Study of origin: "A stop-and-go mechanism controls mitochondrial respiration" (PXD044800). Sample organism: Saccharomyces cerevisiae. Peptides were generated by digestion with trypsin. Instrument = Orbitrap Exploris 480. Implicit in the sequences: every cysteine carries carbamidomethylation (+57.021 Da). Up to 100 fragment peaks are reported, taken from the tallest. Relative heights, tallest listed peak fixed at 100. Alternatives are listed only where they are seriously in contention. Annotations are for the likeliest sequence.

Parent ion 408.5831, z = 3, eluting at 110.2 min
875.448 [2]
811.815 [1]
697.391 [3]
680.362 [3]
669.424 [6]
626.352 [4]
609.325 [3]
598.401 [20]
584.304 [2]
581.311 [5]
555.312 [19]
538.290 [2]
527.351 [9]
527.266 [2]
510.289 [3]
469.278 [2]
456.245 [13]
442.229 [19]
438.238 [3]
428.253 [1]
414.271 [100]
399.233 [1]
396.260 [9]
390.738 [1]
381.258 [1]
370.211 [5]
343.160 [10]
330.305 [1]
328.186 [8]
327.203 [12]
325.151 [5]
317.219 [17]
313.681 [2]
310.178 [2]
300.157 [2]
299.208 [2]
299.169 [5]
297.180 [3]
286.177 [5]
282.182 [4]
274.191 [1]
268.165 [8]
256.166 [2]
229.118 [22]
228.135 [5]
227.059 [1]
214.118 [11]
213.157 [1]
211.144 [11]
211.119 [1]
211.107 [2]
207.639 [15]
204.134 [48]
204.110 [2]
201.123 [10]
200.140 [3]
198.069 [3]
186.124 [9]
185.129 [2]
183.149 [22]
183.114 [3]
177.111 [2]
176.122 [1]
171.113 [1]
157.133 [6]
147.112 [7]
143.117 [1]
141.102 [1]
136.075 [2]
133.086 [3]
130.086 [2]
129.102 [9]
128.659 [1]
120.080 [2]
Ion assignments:
129.102 y1-H2O
130.086 y1-NH3
143.117 internal-LG-CO
147.112 y1
157.133 internal-LA-CO
171.113 internal-LG
183.149 internal-IP-CO
185.129 internal-LA
186.124 y2-H2O
200.140 internal-NL-CO
201.123 a2
204.134 y2
207.639 y4 2+
211.107 b2-H2O
211.144 internal-IP
214.118 internal-VN
228.135 internal-NL
229.118 b2
256.166 internal-LAA
268.165 internal-PLG
282.182 internal-AIP
299.169 internal-NLA
299.208 y3-H2O
310.178 b3-H2O
317.219 y3
325.151 internal-EVN-H2O
327.203 internal-VNL
328.186 b3
343.160 internal-EVN
370.211 internal-NLAA
396.260 y4-H2O
414.271 y4
442.229 b4
456.245 internal-EVNL
527.351 y5
538.290 b5-NH3
555.312 b5
609.325 b6-NH3
626.352 b6
669.424 y7
680.362 b7-NH3
697.391 b7
What it could be:
* VEVNLAAIPLGK (confidence 99%)
PTMs: none | Theoretical neutral mass: 1222.7285 Da | Matched intensity: 84% | Bond coverage: 10 of 11 | Protein match: Cytochrome b-c1 complex subunit Rieske, mitochondrial (RIP1, P08067) | Species: Saccharomyces cerevisiae